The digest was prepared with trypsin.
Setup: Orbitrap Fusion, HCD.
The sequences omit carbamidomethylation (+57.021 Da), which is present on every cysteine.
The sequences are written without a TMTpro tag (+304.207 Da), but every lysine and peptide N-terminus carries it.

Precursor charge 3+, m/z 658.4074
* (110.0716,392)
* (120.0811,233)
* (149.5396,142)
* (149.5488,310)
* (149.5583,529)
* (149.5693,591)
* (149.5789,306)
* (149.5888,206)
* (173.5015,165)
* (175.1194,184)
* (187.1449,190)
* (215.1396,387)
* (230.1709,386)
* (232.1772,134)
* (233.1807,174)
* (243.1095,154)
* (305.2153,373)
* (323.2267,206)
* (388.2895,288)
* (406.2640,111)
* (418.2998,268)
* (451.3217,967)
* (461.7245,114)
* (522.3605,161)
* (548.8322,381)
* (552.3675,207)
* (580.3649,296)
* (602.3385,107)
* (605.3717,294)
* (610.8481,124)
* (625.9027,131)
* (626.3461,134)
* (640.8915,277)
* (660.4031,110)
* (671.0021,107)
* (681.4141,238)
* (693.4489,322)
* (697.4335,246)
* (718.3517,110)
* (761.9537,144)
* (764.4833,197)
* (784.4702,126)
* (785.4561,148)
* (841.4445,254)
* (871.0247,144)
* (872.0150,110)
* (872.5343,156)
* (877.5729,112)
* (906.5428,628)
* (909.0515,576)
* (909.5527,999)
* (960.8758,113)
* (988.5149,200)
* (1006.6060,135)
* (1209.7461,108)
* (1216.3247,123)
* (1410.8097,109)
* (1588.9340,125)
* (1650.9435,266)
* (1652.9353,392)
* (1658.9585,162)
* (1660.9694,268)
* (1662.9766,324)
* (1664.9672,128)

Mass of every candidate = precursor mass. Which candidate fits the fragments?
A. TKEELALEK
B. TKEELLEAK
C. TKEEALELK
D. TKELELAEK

The answer is A.

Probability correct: 99%
Matched peaks: tag ion 305.22; b1 406.26; y1 451.32; b4^2 548.83; y2 580.36; b5^2 605.37; b6^2 640.89; y3 693.45; b7^2 697.43; b8^2 761.95; y4 764.48; y5 877.57; y6 1006.61; b5 1209.75